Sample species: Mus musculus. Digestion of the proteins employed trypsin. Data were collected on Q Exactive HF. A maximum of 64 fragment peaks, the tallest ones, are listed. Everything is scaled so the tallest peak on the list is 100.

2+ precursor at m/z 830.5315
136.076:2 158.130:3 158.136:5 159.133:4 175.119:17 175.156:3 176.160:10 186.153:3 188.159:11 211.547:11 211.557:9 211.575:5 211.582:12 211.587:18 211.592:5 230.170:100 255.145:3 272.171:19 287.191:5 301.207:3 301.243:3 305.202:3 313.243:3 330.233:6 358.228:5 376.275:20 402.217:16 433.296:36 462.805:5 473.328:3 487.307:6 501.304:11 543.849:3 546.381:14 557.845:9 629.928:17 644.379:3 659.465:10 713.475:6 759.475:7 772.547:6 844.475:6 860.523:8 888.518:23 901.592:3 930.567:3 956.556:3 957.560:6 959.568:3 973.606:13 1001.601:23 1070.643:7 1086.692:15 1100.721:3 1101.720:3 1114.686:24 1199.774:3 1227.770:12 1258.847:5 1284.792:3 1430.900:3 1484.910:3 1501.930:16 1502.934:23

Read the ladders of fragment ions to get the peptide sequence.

The precursor appears at m/z 830.5315 with charge 2+; its neutral mass is 1659.048 Da.

Series: y; read from: C-terminus; start: water plus a proton (19.018):
y1 376.275: +357.257 = K(+229.16)
y2 433.296: +57.021 = G
y3 546.381: +113.085 = L/I
y4 659.465: +113.084 = L/I
y5 772.547: +113.082 = L/I
y6 901.592: +129.045 = E
y7 1258.847: +357.255 = K(+229.16)
Gap between the last y ion and the whole peptide (MH+): 401.21 = a gap that could be D + G, after taking off the terminal +229.16

The b ions, taken from the N-terminus, build up from a proton (1.007):
b1 287.191: +286.184 = G with the terminal +229.16
b2 402.217: +115.026 = D
b3 759.475: +357.258 = K(+229.16)
b4 888.518: +129.043 = E
b5 1001.601: +113.083 = L/I
b6 1114.686: +113.085 = L/I
b7 1227.770: +113.084 = L/I
b8 1284.792: +57.022 = G
MH+ less water exceeds the last b ion by 357.25, corresponding to K(+229.16)

Peptide matched to the spectrum: (+229.16)-GDK(+229.16)ELLIGK(+229.16), computed mass 1659.054 Da. The ladders do not distinguish L from I.

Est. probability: 0.99
Annotated peaks:
ion	m/z
tag ion	230.170
b1	287.191
y4++	330.233
y1	376.275
b2	402.217
y2	433.296
b5++	501.304
y3	546.381
b6++	557.845
y7++	629.928
y4	659.465
internal K(+229.16)ELL	713.475
b3	759.475
y5	772.547
a4	860.523
b4	888.518
y6	901.592
a5	973.606
b5	1001.601
a6	1086.692
b6	1114.686
a7	1199.774
b7	1227.770
y7	1258.847
b8	1284.792